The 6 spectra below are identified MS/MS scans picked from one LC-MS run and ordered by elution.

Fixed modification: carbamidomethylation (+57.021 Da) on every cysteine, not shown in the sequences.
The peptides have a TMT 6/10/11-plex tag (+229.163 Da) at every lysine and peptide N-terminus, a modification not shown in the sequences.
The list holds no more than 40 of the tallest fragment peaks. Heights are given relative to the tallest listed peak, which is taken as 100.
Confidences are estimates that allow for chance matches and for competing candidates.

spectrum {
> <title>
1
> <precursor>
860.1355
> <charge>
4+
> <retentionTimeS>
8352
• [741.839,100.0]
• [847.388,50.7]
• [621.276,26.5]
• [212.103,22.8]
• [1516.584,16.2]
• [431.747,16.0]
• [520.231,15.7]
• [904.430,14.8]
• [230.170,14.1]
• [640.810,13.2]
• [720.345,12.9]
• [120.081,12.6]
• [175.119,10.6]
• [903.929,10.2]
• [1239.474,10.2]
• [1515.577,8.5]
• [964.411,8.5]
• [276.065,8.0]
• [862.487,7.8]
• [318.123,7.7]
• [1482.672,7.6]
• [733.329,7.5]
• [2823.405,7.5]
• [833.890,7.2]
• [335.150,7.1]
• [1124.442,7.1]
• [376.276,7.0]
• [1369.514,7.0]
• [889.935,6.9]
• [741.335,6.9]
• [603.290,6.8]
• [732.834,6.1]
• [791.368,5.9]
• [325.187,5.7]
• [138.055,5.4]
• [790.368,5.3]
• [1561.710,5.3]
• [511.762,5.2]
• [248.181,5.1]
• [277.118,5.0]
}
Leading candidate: KCDCSGNSDPNLIFEDCDEVTGQCR via the M+3 peak (prob. 0.99)
PTMs: only the fixed ones; Monoisotopic mass: 3433.5049 Da; From protein: Laminin subunit alpha-4 (LAMA4, Q16363); Organism: Homo sapiens
Peak identities: 741.84 = b9(2+) | 847.39 = b11(2+) | 621.28 = y5 | 212.10 = internal PN | 1516.58 = y12 isotope | 431.75 = b3(2+) | 520.23 = y4 | 904.43 = b12(2+) isotope | 230.17 = tag ion | 640.81 = b7(2+) | 720.35 = y6 | 120.08 = imm. F | 175.12 = y1 | 903.93 = b12(2+) | 1239.47 = y10 | 1515.58 = y12 | 964.41 = y8 | 276.07 = internal CD | 862.49 = b3 | 318.12 = y2-NH3 | 1482.67 = b9 | 733.33 = b9-NH3(2+) | 335.15 = y2 | 1124.44 = y9 | 732.83 = b9-H2O(2+) | 325.19 = internal PNL | 790.37 = b10(2+) | 1561.71 = b10-H2O | 511.76 = b4(2+) | 277.12 = internal FE

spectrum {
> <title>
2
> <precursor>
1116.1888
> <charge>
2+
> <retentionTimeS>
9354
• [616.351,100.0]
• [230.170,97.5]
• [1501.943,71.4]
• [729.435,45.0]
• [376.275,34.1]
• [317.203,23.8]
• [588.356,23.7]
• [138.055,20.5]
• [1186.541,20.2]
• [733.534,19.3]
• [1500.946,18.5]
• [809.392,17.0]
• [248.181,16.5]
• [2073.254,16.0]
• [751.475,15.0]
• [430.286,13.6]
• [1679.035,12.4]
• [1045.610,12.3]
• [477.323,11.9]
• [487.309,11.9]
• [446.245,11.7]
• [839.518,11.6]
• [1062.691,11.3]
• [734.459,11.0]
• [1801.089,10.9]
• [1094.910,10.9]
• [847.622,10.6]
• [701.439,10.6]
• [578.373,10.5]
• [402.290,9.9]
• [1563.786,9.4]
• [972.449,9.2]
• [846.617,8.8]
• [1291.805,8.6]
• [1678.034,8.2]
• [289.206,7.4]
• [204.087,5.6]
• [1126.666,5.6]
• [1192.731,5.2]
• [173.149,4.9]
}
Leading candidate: SLGEIPIVESEIKK via the M+2 peak (prob. 0.99)
PTMs: only the fixed ones; Monoisotopic mass: 2228.3600 Da; From protein: Coatomer subunit beta (COPB1, P53618); Organism: Homo sapiens
Peak identities: 616.35 = b4 | 230.17 = tag ion | 1501.94 = y9 isotope | 729.44 = b5 | 376.28 = y1 | 317.20 = b1 | 588.36 = a4 | 733.53 = y2 | 1500.95 = y9 | 430.29 = b2 | 487.31 = b3 | 1062.69 = y5 | 847.62 = y3 isotope | 701.44 = a5 | 402.29 = a2 | 846.62 = y3 | 289.21 = a1

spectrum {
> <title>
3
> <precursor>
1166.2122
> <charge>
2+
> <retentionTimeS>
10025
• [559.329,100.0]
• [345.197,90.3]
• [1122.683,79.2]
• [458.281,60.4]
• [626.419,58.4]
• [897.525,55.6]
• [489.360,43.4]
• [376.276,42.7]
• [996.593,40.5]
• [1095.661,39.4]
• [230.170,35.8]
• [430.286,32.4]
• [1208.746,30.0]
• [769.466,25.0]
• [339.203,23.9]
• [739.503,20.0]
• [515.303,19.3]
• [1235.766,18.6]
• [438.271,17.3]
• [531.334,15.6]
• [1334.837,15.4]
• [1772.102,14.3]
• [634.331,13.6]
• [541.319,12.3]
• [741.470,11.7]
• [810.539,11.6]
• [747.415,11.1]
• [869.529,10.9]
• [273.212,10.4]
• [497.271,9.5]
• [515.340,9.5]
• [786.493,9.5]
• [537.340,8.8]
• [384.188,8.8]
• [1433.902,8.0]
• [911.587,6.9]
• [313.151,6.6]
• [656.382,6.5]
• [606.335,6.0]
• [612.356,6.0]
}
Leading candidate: DITPLQVVLPNTALHLK via the M+1 peak (prob. 0.99)
PTMs: only the fixed ones; Monoisotopic mass: 2329.4139 Da; From protein: Major vault protein (MVP, Q14764); Organism: Homo sapiens
Peak identities: 559.33 = b3 | 345.20 = b1 | 1122.68 = y8 | 458.28 = b2 | 626.42 = y3 | 897.53 = b6 | 489.36 = y2 | 376.28 = y1 | 996.59 = b7 | 1095.66 = b8 | 230.17 = tag ion | 430.29 = a2 | 1208.75 = b9 | 769.47 = b5 | 339.20 = internal PLQ | 739.50 = y4 | 1235.77 = y9 | 438.27 = internal PLQV | 531.33 = a3 | 1334.84 = y10 | 1772.10 = y14 | 634.33 = internal PNTALH | 541.32 = b3-H2O | 741.47 = a5 | 810.54 = y5 | 869.53 = a6 | 497.27 = internal PNTAL | 537.34 = internal PLQVV | 384.19 = internal PNTA | 1433.90 = y11 | 911.59 = y6 | 313.15 = internal PNT | 656.38 = b4

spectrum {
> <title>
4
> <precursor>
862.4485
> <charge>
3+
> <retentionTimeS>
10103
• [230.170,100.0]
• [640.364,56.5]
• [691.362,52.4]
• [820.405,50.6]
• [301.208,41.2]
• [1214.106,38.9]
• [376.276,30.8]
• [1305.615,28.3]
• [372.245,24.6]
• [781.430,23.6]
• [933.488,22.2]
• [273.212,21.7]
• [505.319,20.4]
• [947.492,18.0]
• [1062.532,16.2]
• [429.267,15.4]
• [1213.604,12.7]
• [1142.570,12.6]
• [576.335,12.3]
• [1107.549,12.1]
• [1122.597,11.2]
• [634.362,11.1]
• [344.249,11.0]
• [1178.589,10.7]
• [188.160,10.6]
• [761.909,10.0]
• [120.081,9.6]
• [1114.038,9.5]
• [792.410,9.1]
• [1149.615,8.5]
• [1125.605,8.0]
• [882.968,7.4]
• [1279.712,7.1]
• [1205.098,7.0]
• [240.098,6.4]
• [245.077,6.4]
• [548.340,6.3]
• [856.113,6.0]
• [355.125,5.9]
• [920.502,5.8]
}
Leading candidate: AAGFDEIEQDLTQRFEEK via the M+1 peak (prob. 0.99)
PTMs: only the fixed ones; Monoisotopic mass: 2583.3222 Da; From protein: Antiviral innate immune response receptor RIG-I (RIGI, O95786); Organism: Homo sapiens
Peak identities: 230.17 = tag ion | 640.36 = y8(2+) | 691.36 = b5 | 820.41 = b6 | 301.21 = b1 | 376.28 = y1 | 1305.62 = b10 | 372.25 = b2 | 781.43 = y4 | 933.49 = b7 | 273.21 = a1 | 505.32 = y2 | 947.49 = y13(2+) | 1062.53 = b8 | 429.27 = b3 | 1142.57 = y17(2+) | 576.34 = b4 | 634.36 = y3 | 344.25 = a2 | 761.91 = y10(2+) | 120.08 = imm. F | 792.41 = a6 | 1149.62 = y7-NH3 | 882.97 = y12(2+) | 1279.71 = y8 | 245.08 = internal DE | 548.34 = a4 | 856.11 = prec-H2O(3+) | 920.50 = y5-NH3

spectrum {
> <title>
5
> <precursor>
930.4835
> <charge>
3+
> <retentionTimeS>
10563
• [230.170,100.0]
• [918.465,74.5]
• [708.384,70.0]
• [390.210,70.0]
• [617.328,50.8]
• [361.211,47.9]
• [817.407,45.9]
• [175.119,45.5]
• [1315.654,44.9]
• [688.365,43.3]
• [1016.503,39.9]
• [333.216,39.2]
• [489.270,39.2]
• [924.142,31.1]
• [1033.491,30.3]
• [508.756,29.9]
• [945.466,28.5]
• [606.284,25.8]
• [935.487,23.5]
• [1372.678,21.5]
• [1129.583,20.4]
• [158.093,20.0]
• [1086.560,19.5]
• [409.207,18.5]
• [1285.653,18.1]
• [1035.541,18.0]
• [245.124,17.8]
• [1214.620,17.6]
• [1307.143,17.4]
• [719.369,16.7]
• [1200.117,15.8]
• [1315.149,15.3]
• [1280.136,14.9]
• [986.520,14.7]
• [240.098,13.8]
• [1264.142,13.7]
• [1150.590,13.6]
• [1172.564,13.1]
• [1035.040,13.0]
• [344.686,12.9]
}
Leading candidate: MQQAEQALQDILRDAQISEGASR via the M+2 peak (prob. 0.99)
PTMs: only the fixed ones; Monoisotopic mass: 2786.4184 Da; From protein: Laminin subunit gamma-2 (LAMC2, Q13753); Organism: Homo sapiens
Peak identities: 230.17 = tag ion | 918.47 = y9 | 708.38 = y13(2+) | 390.21 = y4 | 617.33 = b3 | 361.21 = b1 | 817.41 = b5 | 175.12 = y1 | 688.37 = b4 | 1016.50 = b7 | 333.22 = a1 | 489.27 = b2 | 924.14 = prec-NH3(3+) | 1033.49 = y10 | 945.47 = b6 | 606.28 = y6 | 935.49 = b14(2+) | 1372.68 = b10 | 1129.58 = b8 | 158.09 = y1-NH3 | 1285.65 = y12-NH3 | 1035.54 = b16(2+) isotope | 245.12 = y2-NH3 | 719.37 = y7 | 1172.56 = y11-NH3 | 1035.04 = b16(2+)

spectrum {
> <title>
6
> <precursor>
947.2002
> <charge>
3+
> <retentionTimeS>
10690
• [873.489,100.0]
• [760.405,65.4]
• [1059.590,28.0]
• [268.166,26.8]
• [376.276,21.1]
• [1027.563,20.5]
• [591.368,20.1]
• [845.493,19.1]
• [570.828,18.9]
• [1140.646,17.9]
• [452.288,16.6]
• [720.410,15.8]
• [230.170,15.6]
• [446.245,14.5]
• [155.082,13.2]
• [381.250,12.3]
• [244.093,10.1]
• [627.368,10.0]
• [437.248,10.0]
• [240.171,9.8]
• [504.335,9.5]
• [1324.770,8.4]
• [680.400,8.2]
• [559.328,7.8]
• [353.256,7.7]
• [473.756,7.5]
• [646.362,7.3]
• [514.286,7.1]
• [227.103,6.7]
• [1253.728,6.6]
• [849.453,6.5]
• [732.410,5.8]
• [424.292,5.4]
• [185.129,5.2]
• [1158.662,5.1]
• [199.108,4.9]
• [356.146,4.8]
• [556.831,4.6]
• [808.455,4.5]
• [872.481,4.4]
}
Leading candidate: TDLSNIPGLLAIDQVLPEESQK via the M+1 peak (prob. 0.99)
PTMs: only the fixed ones; Monoisotopic mass: 2837.5792 Da; From protein: WD repeat-containing protein 44 (WDR44, Q5JSH3); Organism: Homo sapiens
Peak identities: 873.49 = b6 | 760.41 = b5 | 1059.59 = y7 | 268.17 = internal IPG | 376.28 = y1 | 1027.56 = b8 | 591.37 = y3 | 845.49 = a6 | 570.83 = y8-H2O(2+) | 1140.65 = b9 | 452.29 = internal PGLLA | 720.41 = y4 | 230.17 = tag ion | 446.25 = b2 | 155.08 = internal PG | 381.25 = internal IPGL | 244.09 = internal DQ | 504.34 = y2 | 1324.77 = b11 | 559.33 = b3 | 473.76 = y6(2+) | 646.36 = b4 | 227.10 = internal PE | 1253.73 = b10 | 849.45 = y5 | 732.41 = a5 | 185.13 = internal LA | 1158.66 = y8 | 199.11 = internal PE-CO | 356.15 = internal PEE

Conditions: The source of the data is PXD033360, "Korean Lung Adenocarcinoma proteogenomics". Taxonomy: Homo sapiens. The sample: material: lung tissue; clinical group: never-smoker lung adenocarcinoma without EGFR or ALK alteration; extract: tryptic peptides, high-pH reversed-phase fraction, global proteome; fraction: 22. The protease used was trypsin. For these measurements the instrument was Q Exactive and fragmentation was done by HCD.